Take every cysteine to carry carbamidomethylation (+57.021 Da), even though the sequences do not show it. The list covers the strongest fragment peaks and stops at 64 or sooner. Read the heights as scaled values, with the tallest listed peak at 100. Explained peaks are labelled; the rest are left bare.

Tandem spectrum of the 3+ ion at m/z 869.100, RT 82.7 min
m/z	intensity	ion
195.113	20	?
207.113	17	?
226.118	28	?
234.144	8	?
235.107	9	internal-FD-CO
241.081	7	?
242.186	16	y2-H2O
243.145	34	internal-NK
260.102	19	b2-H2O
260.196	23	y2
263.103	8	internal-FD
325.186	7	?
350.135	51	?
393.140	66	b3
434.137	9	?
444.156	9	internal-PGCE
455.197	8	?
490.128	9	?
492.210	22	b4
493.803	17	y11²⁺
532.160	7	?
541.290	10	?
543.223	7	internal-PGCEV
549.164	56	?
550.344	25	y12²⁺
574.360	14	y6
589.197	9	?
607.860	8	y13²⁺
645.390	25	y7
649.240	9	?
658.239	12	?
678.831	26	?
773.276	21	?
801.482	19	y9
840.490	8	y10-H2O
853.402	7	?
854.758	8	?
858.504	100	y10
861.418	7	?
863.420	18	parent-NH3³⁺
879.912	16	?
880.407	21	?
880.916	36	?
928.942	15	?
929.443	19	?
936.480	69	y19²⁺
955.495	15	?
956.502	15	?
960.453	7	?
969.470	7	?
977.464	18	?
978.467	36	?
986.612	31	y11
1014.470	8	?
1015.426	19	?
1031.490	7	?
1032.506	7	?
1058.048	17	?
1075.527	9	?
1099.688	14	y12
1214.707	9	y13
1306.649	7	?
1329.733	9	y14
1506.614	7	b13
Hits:
- [+43.0058]-SFDVNKPGCEVDDLKGGVAGGSILK (0.99)
Modifications: carbamylation on the N-terminus
Monoisotopic mass: 2604.2854 Da
Intensity explained: 49%
Stretches of unproven order: S1-D3, N5-K6, P7-V11, G17-V18, G20-I23, L24-K25

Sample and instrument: Taxon: Homo sapiens. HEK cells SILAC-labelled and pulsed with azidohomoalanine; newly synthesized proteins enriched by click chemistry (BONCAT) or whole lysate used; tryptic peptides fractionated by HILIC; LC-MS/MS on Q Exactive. Sample conditions: material: cultured cells; fraction: HILIC fraction 14. The digestion used trypsin. Method used for fragmentation: HCD.